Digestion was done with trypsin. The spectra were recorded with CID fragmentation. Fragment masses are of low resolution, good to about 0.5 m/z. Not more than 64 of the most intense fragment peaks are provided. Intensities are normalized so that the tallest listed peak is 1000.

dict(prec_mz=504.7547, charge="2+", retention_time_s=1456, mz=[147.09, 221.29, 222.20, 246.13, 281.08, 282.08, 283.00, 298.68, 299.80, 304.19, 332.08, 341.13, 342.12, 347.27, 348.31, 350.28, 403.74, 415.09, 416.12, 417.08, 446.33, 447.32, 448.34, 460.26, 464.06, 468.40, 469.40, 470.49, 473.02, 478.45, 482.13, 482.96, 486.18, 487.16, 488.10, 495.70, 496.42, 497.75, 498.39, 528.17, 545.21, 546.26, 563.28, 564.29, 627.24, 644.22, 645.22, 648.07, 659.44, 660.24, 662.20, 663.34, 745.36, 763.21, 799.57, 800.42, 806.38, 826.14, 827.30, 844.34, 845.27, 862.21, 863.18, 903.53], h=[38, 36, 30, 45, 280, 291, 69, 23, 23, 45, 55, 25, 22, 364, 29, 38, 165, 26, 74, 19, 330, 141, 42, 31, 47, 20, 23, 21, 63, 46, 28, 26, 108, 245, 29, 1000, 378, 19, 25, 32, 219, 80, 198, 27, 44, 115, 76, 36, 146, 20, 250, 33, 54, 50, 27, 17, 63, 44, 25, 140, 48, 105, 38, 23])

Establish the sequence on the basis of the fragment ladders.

Precursor at m/z 504.7547 and 2+, hence neutral mass 1007.495 Da.

y ladder (C-terminus first), start = water + proton (19.018):
y1 147.09: +128.07 = K/Q
y2 246.13: +99.04 = V
y3 347.27: +101.14 = T
y4 446.33: +99.06 = V
y6 659.44: +213.11 = a gap (could be G + R, or N + V, in either order)
y7 806.38: +146.94 = perhaps F, or M(+15.99)
End of the y ladder to MH+: 202.12 = a gap (could be A + M, or C + V, or D + S, or T + T, in either order)

The b series goes from the N-terminus, and its starting value is a proton (1.007):
b? 350.28: +349.27 = a gap (could be W + Y, in either order)
b? 464.06: +113.78 = N
b? 563.28: +99.22 = V
b? 662.20: +98.92 = V
b? 763.21: +101.01 = T
b? 862.21: +99.00 = V
Spacing between the final b ion and MH+ minus water: 128.28 = K/Q

The steps fix (202.12 Da)(146.94 Da)NVVTV(K/Q), where a mass stands for residues that they leave open.

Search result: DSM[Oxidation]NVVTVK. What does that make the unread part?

202.12: DS, 202.059 by calculation
146.94: M[Oxidation], 147.035 by calculation
Its calculated mass is 1007.496 Da, and the precursor gives 1007.495.

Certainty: very high
Peak labels:
- precursor-H2O^2+, 495.70
- y3, 347.27
- y4, 446.33
- b6, 662.20
- y5 or b5-H2O, 545.21
- b5, 563.28
- y7^2+, 403.74
- y6, 659.44
- b8-H2O, 844.34
- b6-H2O, 644.22
- b8, 862.21
- y7, 806.38
- b3-H2O, 332.08
- b7-H2O, 745.36
- b7, 763.21
- b4, 464.06
- y2, 246.13
- y1, 147.09
- b8 iso1, 863.18
- b3, 350.28
- b6 iso1, 663.34
- b5 iso1, 564.29